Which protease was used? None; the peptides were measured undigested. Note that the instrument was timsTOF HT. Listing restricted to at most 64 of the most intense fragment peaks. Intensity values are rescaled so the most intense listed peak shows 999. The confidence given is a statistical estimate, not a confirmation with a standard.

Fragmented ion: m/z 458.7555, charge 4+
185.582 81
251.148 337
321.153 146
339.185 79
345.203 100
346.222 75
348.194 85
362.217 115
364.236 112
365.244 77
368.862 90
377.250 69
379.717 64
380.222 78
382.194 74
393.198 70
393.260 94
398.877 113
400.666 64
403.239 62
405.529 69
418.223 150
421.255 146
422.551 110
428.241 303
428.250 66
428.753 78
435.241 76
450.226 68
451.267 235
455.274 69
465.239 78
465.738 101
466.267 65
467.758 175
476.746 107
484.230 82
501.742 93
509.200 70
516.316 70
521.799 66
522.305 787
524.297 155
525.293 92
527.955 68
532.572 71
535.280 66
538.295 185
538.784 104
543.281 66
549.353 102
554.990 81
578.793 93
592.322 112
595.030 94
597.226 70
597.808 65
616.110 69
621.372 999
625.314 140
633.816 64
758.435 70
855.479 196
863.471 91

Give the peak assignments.
b2: 251.148
y2-NH3: 321.153
b3-H2O: 346.222
internal ALY: 348.194
b3: 364.236
y6++: 379.717
a4: 393.260
b4-H2O: 403.239
b4: 421.255
y7++: 428.241
y3: 451.267
y8-NH3++: 476.746
y4: 522.305
y14+++: 527.955
b5: 549.353
b11-NH3++: 597.808
y5: 621.372
y11-NH3++: 633.816
y6: 758.435
y7: 855.479
b8: 863.471

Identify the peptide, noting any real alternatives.
HLLGKQADNPHVALYR - 99%

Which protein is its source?
Hypoxia up-regulated protein 1 (Hyou1, Q9JKR6), residues 102 to 117.